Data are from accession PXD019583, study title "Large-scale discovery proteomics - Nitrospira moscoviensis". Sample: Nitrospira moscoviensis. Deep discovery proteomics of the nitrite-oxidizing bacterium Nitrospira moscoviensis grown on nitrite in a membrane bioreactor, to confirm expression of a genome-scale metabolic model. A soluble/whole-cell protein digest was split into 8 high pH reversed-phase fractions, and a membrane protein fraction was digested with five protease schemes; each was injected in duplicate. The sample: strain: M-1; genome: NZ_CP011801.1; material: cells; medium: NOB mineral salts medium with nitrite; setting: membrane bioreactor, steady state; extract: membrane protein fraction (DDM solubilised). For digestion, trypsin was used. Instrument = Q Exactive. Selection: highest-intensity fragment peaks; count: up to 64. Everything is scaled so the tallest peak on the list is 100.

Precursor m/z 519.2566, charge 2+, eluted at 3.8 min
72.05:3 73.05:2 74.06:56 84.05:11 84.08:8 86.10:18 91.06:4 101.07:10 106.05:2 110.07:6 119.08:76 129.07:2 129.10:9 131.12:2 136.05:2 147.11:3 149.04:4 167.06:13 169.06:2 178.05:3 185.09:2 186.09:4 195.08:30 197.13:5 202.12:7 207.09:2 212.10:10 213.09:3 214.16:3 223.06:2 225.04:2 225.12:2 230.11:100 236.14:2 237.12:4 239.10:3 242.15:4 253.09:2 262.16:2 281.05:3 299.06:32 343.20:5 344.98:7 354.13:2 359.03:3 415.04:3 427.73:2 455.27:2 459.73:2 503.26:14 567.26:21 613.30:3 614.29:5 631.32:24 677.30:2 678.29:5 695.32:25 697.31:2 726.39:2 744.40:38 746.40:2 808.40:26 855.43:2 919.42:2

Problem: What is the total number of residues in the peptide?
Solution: Residue count: 9.

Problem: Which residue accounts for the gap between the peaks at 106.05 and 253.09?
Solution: The step is 147.04; methionine (M) with oxidation has residue mass 147.04 and matches it.

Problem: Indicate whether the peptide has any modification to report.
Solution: Yes. What should be reported: oxidation on M8.

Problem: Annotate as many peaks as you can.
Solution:
y_1 +S 106.05
y_2 +M[Oxidation] 253.09
y_3 +T 354.13
y_5 +GR 567.26
y_6 +Q 695.32
y_7 +I 808.40
b_2 +TQ 230.11
b_3 +I 343.20
y_5-CH4SO 503.26
y_6-CH4SO 631.32
y_6-H2O 677.30
y_6-NH3 678.29
y_7-CH4SO 744.40
y_8-H2O++ 459.73
b_2-H2O 212.10
b_2-NH3 213.09
a_1 74.06
a_2 202.12
QG internal 186.09
QI-CO internal 214.16
QI internal 242.15
IQGR internal 455.27
imm. Q-NH3 84.05
imm. L/I 86.10
imm. Q 101.07

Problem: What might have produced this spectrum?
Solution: TQIQGRTM[Oxidation]S (0.99)

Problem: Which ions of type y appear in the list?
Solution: y1, y2, y3, y5, y6 and y7.

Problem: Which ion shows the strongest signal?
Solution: The ion at m/z 230.11 is b_2, corresponding to the first 2 residues (TQ), charge 1+.

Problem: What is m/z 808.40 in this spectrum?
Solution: m/z 808.40 represents y_7, namely the last 7 residues (IQGRTMS), charge 1+.